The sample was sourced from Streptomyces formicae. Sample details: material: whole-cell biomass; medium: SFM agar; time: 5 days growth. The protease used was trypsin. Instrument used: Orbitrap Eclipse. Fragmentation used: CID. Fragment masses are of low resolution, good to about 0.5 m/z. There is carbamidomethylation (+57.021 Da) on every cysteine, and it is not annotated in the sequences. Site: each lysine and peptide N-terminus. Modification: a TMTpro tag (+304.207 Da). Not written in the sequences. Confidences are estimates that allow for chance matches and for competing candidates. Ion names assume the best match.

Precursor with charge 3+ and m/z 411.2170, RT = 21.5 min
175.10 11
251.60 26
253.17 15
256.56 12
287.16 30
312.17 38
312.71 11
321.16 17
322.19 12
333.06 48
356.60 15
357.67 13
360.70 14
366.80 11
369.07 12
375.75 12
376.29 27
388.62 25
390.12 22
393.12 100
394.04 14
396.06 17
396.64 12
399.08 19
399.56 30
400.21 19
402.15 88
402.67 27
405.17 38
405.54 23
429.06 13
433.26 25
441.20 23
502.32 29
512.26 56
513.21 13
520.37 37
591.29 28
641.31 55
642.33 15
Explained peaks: y1 at 175.10, y4++ at 256.56, y2 at 312.17, y5++ at 321.16, y6++ at 356.60, b4++ at 360.70, prec-H2O+++ at 405.54, b1 at 433.26, y3 at 441.20, b2-H2O at 502.32, y4 at 512.26, y4 M+1 at 513.21, b2 at 520.37, b3 at 591.29, y5 at 641.31, y5 M+1 at 642.33
Matches:
  QSAEAEHR, 0.99
Modified residues: only the fixed ones
Chemical formula: C44[13C]7H83N15[15N]2O18
Share of listed intensity explained: 39%
Bond coverage: 7 of 7
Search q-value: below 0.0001
Taxon: Streptomyces formicae